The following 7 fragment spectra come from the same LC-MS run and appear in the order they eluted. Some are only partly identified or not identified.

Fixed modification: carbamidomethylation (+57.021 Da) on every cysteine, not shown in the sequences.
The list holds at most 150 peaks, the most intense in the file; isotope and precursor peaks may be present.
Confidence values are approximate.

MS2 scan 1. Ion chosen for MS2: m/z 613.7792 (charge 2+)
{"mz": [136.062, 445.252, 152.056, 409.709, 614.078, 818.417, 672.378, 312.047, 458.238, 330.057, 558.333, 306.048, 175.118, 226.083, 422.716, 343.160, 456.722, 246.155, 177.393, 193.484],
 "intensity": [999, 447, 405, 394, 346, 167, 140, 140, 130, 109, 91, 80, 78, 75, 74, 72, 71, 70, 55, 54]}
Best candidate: TAS(ph)TNNIAQAR
Match confidence: tentative, 55%
Alternative assignments: TAST(ph)NNIAQAR (doubtful, 25%); T(ph)ASTNNIAQAR (doubtful, 20%)
Neutral mass: 1225.544 Da
Peaks accounted for (best match):
y1 175.118
y2 246.155
b4-98 343.160
y4 445.252
y5 558.333
y6 672.378

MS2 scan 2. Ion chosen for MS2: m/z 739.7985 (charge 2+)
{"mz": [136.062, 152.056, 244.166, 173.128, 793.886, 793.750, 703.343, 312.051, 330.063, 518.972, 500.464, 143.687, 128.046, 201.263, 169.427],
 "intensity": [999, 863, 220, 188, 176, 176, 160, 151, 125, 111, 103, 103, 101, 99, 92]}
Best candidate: VTSSM(ox)SS(ph)PSM(ox)QPK
Match confidence: doubtful, 25%
Alternative assignments: VTSS(ph)M(ox)SSPSM(ox)QPK (doubtful, 10%); VTSSM(ox)S(ph)SPSM(ox)QPK (doubtful, 10%); VTS(ph)SM(ox)SSPSM(ox)QPK (doubtful, 5%)
Neutral mass: 1477.582 Da
Peaks accounted for (best match):
a2 173.128
y2 244.166
y6 703.343

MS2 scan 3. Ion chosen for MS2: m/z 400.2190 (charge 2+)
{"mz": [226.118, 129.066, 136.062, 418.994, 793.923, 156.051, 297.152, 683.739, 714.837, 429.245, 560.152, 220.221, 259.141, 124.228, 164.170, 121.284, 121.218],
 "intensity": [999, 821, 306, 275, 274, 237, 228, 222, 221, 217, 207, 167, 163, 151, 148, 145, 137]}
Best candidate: QPADQLK
Match confidence: tentative, 55%
Alternative assignments: none close
Neutral mass: 798.423 Da
Peaks accounted for:
b2 226.118
b3 297.152

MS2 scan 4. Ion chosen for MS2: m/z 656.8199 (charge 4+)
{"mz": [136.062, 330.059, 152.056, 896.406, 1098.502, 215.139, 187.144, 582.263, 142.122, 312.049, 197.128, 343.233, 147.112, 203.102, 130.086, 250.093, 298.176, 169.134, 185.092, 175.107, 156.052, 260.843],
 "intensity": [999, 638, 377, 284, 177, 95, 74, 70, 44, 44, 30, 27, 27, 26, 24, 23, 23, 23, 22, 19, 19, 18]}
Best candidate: no peptide assigned
Neutral mass: 2623.250 Da

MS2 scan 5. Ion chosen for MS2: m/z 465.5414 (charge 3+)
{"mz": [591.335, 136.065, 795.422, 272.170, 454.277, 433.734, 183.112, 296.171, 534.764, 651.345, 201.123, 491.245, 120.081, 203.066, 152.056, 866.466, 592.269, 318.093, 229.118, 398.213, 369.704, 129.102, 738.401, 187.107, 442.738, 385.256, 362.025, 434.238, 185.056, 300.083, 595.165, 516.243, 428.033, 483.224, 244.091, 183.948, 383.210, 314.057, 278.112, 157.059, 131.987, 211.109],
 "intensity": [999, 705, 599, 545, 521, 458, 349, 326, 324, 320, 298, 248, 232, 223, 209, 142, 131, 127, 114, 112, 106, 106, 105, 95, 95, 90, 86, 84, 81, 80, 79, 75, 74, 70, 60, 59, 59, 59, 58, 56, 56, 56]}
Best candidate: LDSDAGFHS(ph)LPR
Match confidence: confident, 98%
Alternative assignments: none close
Precursor error: -0.3 ppm | Intensity explained: 70% | Bonds covered: 3 of 11 | Neutral mass: 1393.602 Da | Order taken from the database: L1-D2, S3-S9, P11-R12
Peaks accounted for:
immonium F 120.081
internal-DS-18 185.056
a2 201.123
internal-DS 203.066
b2-18 211.109
b2 229.118
internal-DAG 244.091
y2 272.170
y5-98(2+) 296.171
internal-DSD-18 300.083
internal-DSD 318.093
y6-98(2+) 369.704
y3 385.256
y7-98(2+) 398.213
y8-98(2+) 433.734
y8-98(2+)+i 434.238
y4-98 454.277
y9-98(2+) 491.245
y10-98(2+) 534.764
y5-98 591.335
y11-98(2+) 592.269
y6-98 738.401
y7-98 795.422
y8-98 866.466

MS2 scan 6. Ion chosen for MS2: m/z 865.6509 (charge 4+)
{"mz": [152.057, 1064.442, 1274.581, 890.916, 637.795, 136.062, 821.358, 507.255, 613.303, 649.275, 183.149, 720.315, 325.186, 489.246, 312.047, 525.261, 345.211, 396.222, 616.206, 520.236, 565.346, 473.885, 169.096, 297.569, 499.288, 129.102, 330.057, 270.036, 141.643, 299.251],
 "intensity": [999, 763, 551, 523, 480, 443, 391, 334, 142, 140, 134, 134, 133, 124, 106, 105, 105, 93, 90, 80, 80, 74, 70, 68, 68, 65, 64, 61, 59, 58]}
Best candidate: APVS(ph)STESVIQSNTPTPPPSQPLNETAEEESR
Match confidence: doubtful, 20%
Alternative assignments: APVSSTESVIQSNT(ph)PTPPPSQPLNETAEEESR (doubtful, 15%); APVSS(ph)TESVIQSNTPTPPPSQPLNETAEEESR (doubtful, 15%); APVSSTES(ph)VIQSNTPTPPPSQPLNETAEEESR (doubtful, 15%)
Neutral mass: 3458.574 Da
Peaks accounted for (best match):
b2 169.096
internal-PLN 325.186
internal-PPPSQ 507.255
y4 520.236
b6-98 525.261
y11(2+) 637.795
y5 649.275
y6 720.315
y7 821.358
y16(2+) 890.916
y9 1064.442
y11 1274.581

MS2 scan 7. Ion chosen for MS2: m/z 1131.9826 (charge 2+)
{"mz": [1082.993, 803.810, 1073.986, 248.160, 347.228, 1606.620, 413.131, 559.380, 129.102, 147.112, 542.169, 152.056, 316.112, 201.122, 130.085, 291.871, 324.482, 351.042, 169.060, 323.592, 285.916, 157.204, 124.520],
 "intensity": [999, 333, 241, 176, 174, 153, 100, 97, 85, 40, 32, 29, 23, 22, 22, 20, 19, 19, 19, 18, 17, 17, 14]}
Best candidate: unidentified
Neutral mass: 2261.951 Da

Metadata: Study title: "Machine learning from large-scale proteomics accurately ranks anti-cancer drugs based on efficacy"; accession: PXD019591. The sample is from Homo sapiens. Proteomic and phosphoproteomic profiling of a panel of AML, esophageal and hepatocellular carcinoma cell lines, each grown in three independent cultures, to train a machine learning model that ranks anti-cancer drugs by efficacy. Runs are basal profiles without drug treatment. The sample: material: cancer cell line. Enzyme: trypsin. Acquisition was done on Q Exactive Plus.